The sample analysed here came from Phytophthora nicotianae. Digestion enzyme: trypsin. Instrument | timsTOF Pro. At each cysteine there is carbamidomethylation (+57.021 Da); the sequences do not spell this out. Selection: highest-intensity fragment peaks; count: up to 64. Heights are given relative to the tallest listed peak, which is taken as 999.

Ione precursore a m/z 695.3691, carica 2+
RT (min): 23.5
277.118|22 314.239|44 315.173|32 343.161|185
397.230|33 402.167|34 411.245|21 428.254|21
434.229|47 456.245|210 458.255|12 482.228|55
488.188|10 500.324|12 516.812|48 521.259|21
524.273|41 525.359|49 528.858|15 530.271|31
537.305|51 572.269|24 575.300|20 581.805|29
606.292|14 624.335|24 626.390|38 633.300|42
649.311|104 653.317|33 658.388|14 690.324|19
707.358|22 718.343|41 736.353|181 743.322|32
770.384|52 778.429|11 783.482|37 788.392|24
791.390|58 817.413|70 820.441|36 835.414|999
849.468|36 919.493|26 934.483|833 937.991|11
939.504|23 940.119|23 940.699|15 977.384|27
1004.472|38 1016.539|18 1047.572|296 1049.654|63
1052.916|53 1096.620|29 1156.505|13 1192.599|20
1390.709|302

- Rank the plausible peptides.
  {"DGGLLVVSQSGETK": "99%"}

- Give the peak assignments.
  y4	434.229
y5	521.259
y6	649.311
y7	736.353
y8	835.414
y9	934.483
y10	1047.572
b4	343.161
b5	456.245
y7-18	718.343
y8-18	817.413
b6-18	537.305

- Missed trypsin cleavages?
  No site was missed.

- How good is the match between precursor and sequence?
  Compared with the calculated m/z (695.3646), the error amounts to +6.4 ppm.